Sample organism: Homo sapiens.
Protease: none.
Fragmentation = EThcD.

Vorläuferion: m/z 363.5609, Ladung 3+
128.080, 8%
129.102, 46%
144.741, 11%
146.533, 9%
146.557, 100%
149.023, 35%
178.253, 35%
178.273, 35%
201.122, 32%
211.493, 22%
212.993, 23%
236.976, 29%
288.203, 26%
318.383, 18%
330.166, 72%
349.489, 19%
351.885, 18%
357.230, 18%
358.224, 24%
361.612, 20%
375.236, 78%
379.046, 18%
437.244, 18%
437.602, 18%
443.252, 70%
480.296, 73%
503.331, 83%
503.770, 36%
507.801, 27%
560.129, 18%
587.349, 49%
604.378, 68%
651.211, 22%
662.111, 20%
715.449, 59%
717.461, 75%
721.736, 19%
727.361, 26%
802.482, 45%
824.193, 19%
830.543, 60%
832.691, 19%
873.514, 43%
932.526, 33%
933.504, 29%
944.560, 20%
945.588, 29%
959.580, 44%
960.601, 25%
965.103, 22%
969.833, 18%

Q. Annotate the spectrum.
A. 715.449 is z6, 358.224 is z6++, 802.482 is z7, 873.514 is z8, 944.560 is z9, 587.349 is b6, 288.203 is c3, 375.236 is c4, 503.331 is c5, 604.378 is c6, 717.461 is c7, 830.543 is c8, 959.580 is c9, 480.296 is c9++, 129.102 is y1-H2O, 357.230 is y6-H2O++

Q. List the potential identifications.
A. KAASKTLLEK
Confidence: almost certain, 99%

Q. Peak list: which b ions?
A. b6.

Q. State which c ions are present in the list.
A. c3, c4, c5, c6, c7, c8 and c9.